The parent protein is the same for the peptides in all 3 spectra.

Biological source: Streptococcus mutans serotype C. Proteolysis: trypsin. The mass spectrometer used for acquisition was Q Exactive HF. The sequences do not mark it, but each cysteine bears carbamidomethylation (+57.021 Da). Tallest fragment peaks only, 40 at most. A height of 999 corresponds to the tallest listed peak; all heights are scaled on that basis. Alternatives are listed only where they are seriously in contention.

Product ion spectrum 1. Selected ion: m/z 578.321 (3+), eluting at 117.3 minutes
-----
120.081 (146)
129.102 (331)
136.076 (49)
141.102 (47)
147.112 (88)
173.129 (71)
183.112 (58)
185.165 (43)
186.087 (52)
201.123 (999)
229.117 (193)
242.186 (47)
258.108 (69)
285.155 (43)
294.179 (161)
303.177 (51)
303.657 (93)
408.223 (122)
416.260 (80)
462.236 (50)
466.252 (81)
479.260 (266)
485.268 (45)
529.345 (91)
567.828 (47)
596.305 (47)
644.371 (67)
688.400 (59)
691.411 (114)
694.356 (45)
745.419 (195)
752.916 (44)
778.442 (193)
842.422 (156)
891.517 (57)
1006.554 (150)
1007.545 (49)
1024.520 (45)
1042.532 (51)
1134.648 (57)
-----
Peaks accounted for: 147.112 y_1; 294.179 y_2; 408.223 y_3; 479.260 y_4; 691.411 y_6; 778.442 y_7; 1006.554 y_9; 1134.648 y_10; 567.828 y_10^2; 688.400 y_13^2; 752.916 y_14^2; 229.117 b_2; 842.422 b_8; 1042.532 b_10; 129.102 y_1-H2O; 462.236 y_4-NH3; 1024.520 b_10-H2O; 201.123 a_2; 186.087 internal AN; 242.186 internal LK; 258.108 internal EGA; 285.155 internal VAN; 120.081 immonium F
First choice: DLEGALKDISLVANFK, probability 0.99
Further peaks fit a co-eluting peptide: LTSDFAQNITDILAGR (3+, m/z 578.97): 303.177 y_3; 416.260 y_4; 529.345 y_5; 644.371 y_6; 745.419 y_7

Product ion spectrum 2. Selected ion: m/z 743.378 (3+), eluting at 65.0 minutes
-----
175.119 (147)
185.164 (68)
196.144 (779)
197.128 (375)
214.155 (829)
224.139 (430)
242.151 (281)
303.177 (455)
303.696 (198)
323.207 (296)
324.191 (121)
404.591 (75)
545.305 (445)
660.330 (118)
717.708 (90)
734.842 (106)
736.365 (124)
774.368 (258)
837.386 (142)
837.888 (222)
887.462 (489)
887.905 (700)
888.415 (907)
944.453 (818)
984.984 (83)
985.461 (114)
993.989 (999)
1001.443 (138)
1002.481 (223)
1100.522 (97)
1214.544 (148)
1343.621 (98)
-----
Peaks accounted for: 175.119 y_1; 303.177 y_2; 545.305 y_4; 660.330 y_5; 774.368 y_6; 887.462 y_7; 1002.481 y_8; 1214.544 y_10; 736.365 y_12^2; 837.386 y_14^2; 887.905 y_15^2; 944.453 y_16^2; 993.989 y_17^2; 242.151 b_2; 985.461 y_8-NH3; 984.984 y_17-H2O^2; 224.139 b_2-H2O; 323.207 b_3-H2O; 324.191 b_3-NH3; 214.155 a_2; 837.888 y_14^2 M+1; 888.415 y_15^2 M+1
First choice: QIVLTSDRTPDDLNDLEQR, probability 0.99

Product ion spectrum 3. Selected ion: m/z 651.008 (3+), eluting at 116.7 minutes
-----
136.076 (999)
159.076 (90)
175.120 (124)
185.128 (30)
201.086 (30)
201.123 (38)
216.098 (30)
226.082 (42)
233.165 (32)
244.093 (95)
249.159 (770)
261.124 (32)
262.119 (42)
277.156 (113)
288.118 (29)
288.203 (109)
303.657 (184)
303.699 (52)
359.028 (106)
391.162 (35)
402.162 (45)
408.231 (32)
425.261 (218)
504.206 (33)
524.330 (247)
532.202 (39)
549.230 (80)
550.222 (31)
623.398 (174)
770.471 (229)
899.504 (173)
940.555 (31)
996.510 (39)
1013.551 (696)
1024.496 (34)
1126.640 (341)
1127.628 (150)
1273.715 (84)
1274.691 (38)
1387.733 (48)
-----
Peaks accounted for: 175.120 y_1; 288.203 y_2; 425.261 y_3; 524.330 y_4; 623.398 y_5; 770.471 y_6; 899.504 y_7; 1013.551 y_8; 1126.640 y_9; 1273.715 y_10; 1387.733 y_11; 277.156 b_2; 408.231 y_3-NH3; 996.510 y_8-NH3; 249.159 a_2; 159.076 internal SA; 201.086 internal AE; 201.123 internal IS; 216.098 internal EN-CO; 226.082 internal EN-H2O; 244.093 internal EN; 262.119 internal NF; 288.118 internal SAE; 391.162 internal ENF; 402.162 internal SAEN; 136.076 immonium Y
First choice: YISAENFINEFVVHIR, probability 0.99

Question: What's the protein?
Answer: Chromosomal replication initiator protein DnaA (dnaA, Q8DWN9).

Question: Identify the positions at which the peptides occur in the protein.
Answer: YISAENFINEFVVHIR (180-195), QIVLTSDRTPDDLNDLEQR (245-263), DLEGALKDISLVANFK (317-332).

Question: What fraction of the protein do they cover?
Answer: 11% coverage, from 51 of 452 residues.